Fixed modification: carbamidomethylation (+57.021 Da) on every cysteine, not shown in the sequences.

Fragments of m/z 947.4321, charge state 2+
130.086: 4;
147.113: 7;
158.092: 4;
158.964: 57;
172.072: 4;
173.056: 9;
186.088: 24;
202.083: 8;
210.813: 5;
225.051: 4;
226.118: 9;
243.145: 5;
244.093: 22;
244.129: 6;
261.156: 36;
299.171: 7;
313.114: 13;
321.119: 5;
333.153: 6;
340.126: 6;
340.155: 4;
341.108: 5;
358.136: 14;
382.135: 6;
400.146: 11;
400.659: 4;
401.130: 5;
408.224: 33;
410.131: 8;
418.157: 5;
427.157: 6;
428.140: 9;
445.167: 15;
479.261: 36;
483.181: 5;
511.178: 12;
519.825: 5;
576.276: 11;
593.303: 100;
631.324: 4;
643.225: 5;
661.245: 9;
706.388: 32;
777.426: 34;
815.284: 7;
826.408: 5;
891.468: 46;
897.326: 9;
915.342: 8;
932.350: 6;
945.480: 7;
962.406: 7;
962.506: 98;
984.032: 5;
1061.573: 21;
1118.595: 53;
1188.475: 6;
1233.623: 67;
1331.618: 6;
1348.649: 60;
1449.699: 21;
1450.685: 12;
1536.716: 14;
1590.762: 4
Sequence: GDANSTDN[+0.9840]GVANAINAFNK - very high, 99%
Modifications: deamidation on N8
Formula: C77H120N24O32
Calculated mass: 1892.8500 Da
Error: -0.2 ppm
Matched intensity: 81%
Bonds covered: 17 of 18
Protein match: Uncharacterized protein (NVIE_001500, A0A060HFG1)
Position in protein: 77-95
Species: Nitrososphaera viennensis
Interpreted peaks:
y1-NH3: 130.086
y1: 147.113
internal AN-CO: 158.092
b2: 173.056
internal AN: 186.088
internal NS: 202.083
y2-H2O: 243.145
b3: 244.093
y2-NH3: 244.129
y2: 261.156
internal NAI: 299.171
internal NAF: 333.153
b4-H2O: 340.126
b4-NH3: 341.108
b4: 358.136
y3: 408.224
internal NSTD: 418.157
b5-H2O: 427.157
b5-NH3: 428.140
b5: 445.167
y4: 479.261
y5-NH3: 576.276
y5: 593.303
b7-H2O: 643.225
b7: 661.245
y6: 706.388
y7: 777.426
b9-H2O: 815.284
y8: 891.468
b10: 932.350
y9-NH3: 945.480
y9: 962.506
y10: 1061.573
y11: 1118.595
b13: 1188.475
y12: 1233.623
y13-NH3: 1331.618
y13: 1348.649
y14: 1449.699
y15: 1536.716

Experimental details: Organism of origin: Nitrososphaera viennensis EN76. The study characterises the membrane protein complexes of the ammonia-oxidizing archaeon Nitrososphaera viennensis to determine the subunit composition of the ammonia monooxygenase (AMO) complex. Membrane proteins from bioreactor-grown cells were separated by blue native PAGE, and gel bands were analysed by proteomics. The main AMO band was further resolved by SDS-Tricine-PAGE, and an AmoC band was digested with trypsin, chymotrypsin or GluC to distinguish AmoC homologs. Recorded for this sample: strain: EN76; material: membrane fraction; medium: freshwater medium with ammonium chloride and pyruvate; setting: continuous bioreactor culture; extract: n-dodecyl-beta-D-maltoside solubilised membrane proteins, gel bands. The protease used was trypsin. Instrument: Q Exactive HF. Multiply charged fragments may be listed at their singly charged m/z, since the data were charge-deconvoluted.